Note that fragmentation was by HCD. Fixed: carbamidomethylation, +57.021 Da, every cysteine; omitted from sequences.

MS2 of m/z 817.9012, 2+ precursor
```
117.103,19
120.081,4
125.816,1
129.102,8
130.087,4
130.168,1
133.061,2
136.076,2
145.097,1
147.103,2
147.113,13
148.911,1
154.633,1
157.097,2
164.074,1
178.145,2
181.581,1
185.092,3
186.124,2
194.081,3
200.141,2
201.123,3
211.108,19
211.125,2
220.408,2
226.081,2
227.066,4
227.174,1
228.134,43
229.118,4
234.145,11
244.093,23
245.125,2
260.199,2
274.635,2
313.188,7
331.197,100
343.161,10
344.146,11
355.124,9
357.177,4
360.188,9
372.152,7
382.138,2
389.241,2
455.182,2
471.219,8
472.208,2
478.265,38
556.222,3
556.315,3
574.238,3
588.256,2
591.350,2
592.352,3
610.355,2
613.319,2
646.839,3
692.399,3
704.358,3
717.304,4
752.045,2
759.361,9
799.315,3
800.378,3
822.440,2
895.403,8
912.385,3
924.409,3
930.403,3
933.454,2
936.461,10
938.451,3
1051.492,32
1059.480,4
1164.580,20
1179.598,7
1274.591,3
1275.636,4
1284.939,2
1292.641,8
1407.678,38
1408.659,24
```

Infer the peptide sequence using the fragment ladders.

The precursor is at m/z 817.9012, its charge is 2+, and its neutral mass is 1633.788 Da.

y ladder, read from the C-terminal end, beginning with water plus a proton (19.018):
y1 147.113: +128.095 = K
y2 234.145: +87.032 = S
y3 331.197: +97.052 = P
y4 478.265: +147.068 = F
y5 591.350: +113.085 = L/I
y6 692.399: +101.049 = T
y8 936.461: +244.062 = a gap that could be D + E
y9 1051.492: +115.031 = D
y10 1164.580: +113.088 = L/I
y11 1292.641: +128.061 = Q
Delta (MH+ - last y): 342.15 = a stretch that the mass alone does not identify

Reading from the N-terminal end, the b series starts at a proton (1.007):
b2 228.134: +227.127 = a gap that could be A + R, or L/I + N, or Q + V
b3 343.161: +115.027 = D
b4 471.219: +128.058 = Q

That gives [227.127 Da]DQLD[244.062 Da]TLFPSK; these steps do not settle the rest. L stands for leucine or isoleucine, which have the same mass.

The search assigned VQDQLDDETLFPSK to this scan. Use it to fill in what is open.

VQ accounts for the 227.127 gap (calc. 227.127).
DE accounts for the 244.062 gap (calc. 244.070).
The peptide's calculated mass is 1633.784 Da.

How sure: 99%
Fragment annotation: y1 = 147.113; y2 = 234.145; y3 = 331.197; y4 = 478.265; y5 = 591.350; y6 = 692.399; y8 = 936.461; y9 = 1051.492; y10 = 1164.580; y11 = 1292.641; b2 = 228.134; b3 = 343.161; b4 = 471.219; y1-H2O = 129.102; y1-NH3 = 130.087; y3-H2O = 313.188; y13-H2O++ = 759.361; b2-NH3 = 211.108; a2 = 200.141; int. PS-CO = 157.097; int. PS = 185.092; int. LD-CO = 201.123; int. LD = 229.118; int. QD = 244.093; int. LDD = 344.146; int. DQL = 357.177; int. QDQ = 372.152; imm F = 120.081